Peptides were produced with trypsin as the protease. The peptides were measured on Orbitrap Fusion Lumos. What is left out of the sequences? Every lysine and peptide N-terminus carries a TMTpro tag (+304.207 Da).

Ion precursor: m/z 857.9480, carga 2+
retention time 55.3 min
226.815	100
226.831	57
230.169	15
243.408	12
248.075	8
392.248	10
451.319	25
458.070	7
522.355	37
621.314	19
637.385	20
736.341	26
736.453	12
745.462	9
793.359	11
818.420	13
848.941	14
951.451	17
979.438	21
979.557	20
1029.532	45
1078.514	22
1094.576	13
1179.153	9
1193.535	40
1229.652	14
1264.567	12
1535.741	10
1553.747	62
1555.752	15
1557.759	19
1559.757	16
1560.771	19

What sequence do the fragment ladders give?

Precursor neutral mass is 1713.881 Da (m/z 857.9480, charge state 2+).

y series from the C-terminal end, starting value H2O + H+ (19.018):
y1 451.319: +432.301 = K(+304.21)
y2 522.355: +71.036 = A
y3 637.385: +115.030 = D
y4 736.453: +99.068 = V
y6 979.557: +243.104 = possibly D + Q, or E + N, or G + W (order not shown)
y7 1094.576: +115.019 = D
Last y ion to MH+: 620.31 = an unresolved gap

b series (read from the N-terminus; start 1.007, a proton):
b1 392.248: +391.241 = S with the terminal +304.21
b3 621.314: +229.066 = possibly D + N (order not shown)
b4 736.341: +115.027 = D
b5 793.359: +57.018 = G
b6 979.438: +186.079 = W
b7 1078.514: +99.076 = V
b8 1193.535: +115.021 = D
b9 1264.567: +71.032 = A
Going from the last b ion to the whole peptide (MH+ minus water): 432.31 = K(+304.21)

Together the steps give S<229.066>DGWVDAK, with each open stretch written as its mass.

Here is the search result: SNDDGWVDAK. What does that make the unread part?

ND weighs 229.070, for the gap of 229.066.
Whole peptide: calculated 1713.882 Da, measured 1713.881.

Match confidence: almost certain, 99%
Peak labels: 392.248: b1 | 451.319: y1 | 522.355: y2 | 621.314: b3 | 637.385: y3 | 736.341: b4 | 736.453: y4 | 793.359: b5 | 848.941: parent-H2O^2+ | 951.451: a6 | 979.438: b6 | 979.557: y6 | 1078.514: b7 | 1094.576: y7 | 1193.535: b8 | 1264.567: b9